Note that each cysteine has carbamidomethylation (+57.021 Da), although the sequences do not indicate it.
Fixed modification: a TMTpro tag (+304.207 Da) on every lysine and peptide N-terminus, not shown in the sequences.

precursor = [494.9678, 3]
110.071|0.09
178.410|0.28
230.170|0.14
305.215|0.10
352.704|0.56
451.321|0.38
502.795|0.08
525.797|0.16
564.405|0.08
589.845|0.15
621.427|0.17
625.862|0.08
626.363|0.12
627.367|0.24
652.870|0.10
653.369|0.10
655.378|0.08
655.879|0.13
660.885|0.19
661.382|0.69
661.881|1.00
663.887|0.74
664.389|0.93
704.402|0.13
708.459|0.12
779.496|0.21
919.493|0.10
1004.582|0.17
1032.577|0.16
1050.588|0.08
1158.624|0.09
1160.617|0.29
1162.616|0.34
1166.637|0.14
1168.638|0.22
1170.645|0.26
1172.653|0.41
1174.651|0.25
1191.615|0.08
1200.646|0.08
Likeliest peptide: GR(+14.02)GDASGLK
Conf.: likely
Alternative assignments: GRGD(+14.02)ASGLK [unlikely]
Same sequence; the site is what is uncertain.
Source protein: Mitochondrial import receptor subunit TOM70 (TOMM70, O94826) | Location: 70-78 | Species: Homo sapiens | Precursor neutral mass: 1481.882 Da
Fragment annotation (top candidate): 352.704 b4++; 451.321 y1; 779.496 y5; 621.427 y3; 1004.582 a8; 1032.577 b8; 704.402 b4; 708.459 y4; 305.215 cleaved tag; 919.493 b7; 564.405 y2

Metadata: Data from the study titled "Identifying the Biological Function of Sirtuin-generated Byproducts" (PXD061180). The sample was obtained from Homo sapiens. Sample details: strain: HCT116; material: cell lysate; extract: soluble fraction after 48-58 °C heat gradient; multiplexed treatments: water control, O-acetyl-ADP-ribose, ADP-ribose, nicotinamide, NAD, AMP (1 mM each). The proteins underwent trypsin digestion. For these measurements the instrument was Orbitrap Fusion Lumos and fragmentation was done by HCD.